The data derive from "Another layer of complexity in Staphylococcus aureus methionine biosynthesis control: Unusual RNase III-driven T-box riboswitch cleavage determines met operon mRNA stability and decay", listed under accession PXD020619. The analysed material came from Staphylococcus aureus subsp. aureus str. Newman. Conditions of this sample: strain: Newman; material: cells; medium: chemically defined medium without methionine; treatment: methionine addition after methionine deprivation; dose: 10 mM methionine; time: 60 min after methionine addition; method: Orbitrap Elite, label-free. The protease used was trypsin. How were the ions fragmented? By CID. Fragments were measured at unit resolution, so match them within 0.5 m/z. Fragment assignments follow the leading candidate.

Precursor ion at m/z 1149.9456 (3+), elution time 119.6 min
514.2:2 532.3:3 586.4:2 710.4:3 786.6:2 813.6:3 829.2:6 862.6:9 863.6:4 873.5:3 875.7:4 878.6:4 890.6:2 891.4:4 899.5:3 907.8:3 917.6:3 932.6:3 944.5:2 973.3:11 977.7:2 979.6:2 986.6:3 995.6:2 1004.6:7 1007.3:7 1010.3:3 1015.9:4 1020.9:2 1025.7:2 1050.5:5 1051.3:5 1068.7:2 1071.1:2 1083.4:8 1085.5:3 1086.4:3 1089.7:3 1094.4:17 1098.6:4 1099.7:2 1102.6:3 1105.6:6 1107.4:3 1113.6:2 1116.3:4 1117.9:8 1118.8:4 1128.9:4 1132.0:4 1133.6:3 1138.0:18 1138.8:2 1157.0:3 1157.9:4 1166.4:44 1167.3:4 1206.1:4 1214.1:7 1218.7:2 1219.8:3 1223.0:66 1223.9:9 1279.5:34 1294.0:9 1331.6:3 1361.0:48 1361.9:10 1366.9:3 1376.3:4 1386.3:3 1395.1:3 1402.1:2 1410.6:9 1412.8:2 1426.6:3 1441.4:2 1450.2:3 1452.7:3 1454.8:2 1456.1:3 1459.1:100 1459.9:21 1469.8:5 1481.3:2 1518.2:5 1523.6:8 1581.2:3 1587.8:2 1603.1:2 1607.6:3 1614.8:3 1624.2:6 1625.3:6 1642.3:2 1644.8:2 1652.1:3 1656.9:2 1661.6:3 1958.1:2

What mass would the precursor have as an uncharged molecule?
The calculation (m/z − 1.00728) × 3 returns 3446.815 Da.

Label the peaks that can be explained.
862.6 y7, 977.7 y8, 1105.6 y9, 1218.7 y10, 1454.8 y12, 1656.9 y14, 1007.3 y18 2+, 1094.4 y20 2+, 1138.0 y21 2+, 1166.4 y22 2+, 1223.0 y23 2+, 1279.5 y24 2+, 1361.0 y25 2+, 1410.6 y26 2+, 1459.1 y27 2+, 973.3 y27 3+, 1523.6 y28 2+, 1083.4 y30 3+, 532.3 b5, 891.4 b8, 1004.6 b9, 1294.0 b25 2+, 710.4 b7-H2O, 873.5 b8-H2O, 863.6 y7 M+1

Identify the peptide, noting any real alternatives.
  SLSDEPVYILGSSSGSIVAMHVLKDYPEVVKK [almost certain]

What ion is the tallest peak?
What appears at m/z 1459.1 is y27 2+, namely the last 27 residues (PVYILGSSSGSIVAMHVLKDYPEVVKK), charge 2+.

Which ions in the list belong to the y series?
y7, y8, y9, y10, y12, y14, y18, y20, y21, y22, y23, y24, y25, y26, y27, y28 and y30.

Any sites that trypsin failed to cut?
Cleavage was missed after K24 and K31, for a total of 2.

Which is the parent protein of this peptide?
Uncharacterized hydrolase SAV2581 (SAV2581, Q99R57), residues 91 to 122.